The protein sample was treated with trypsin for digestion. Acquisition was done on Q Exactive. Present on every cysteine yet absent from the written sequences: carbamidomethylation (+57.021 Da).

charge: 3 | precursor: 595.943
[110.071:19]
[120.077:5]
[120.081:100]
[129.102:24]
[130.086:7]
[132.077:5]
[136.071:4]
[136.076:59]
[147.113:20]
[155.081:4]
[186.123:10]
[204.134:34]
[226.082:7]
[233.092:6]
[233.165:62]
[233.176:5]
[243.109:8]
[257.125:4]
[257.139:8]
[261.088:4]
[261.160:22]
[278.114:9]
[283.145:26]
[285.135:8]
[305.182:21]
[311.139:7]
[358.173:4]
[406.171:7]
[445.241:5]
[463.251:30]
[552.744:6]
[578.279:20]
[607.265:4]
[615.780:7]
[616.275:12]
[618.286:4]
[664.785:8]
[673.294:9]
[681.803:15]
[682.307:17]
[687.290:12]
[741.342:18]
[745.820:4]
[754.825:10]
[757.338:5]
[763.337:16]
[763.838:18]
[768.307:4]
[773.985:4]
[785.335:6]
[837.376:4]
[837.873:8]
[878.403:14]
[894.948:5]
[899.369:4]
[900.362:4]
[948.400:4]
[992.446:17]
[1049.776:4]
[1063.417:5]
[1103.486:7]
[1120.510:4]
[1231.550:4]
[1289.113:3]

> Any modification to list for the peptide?
No, none to report.

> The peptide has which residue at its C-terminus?
Lysine, symbol K.

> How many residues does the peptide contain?
Number of residues: 15.

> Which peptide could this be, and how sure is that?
{"IFYNQQNHYDGTTGK": "99%"}

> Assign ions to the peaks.
imm(H) at 110.071, imm(F) at 120.081, y1-H2O+ at 129.102, y1-NH3+ at 130.086, imm(Y) at 136.076, y1+ at 147.113, y2-H2O+ at 186.123, y2+ at 204.134, a2+ at 233.165, internal-NQ at 243.109, internal-QQ at 257.125, b2+ at 261.160, internal-YN at 278.114, internal-FY-CO at 283.145, y3+ at 305.182, internal-FY at 311.139, internal-YNQ at 406.171, y5-H2O+ at 445.241, y5+ at 463.251, y6+ at 578.279, y11-H2O++ at 615.780, y11-NH3++ at 616.275, y12-NH3++ at 673.294, y12++ at 681.803, y12++ 13C at 682.307, y7+ at 741.342, y13-NH3++ at 754.825, y13++ at 763.337, y13++ 13C at 763.838, y8+ at 878.403, y9+ at 992.446, y10+ at 1120.510

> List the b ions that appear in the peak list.
b2.

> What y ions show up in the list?
y1, y2, y3, y5, y6, y7, y8, y9, y10, y12 and y13.

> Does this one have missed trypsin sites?
Missed sites: 0.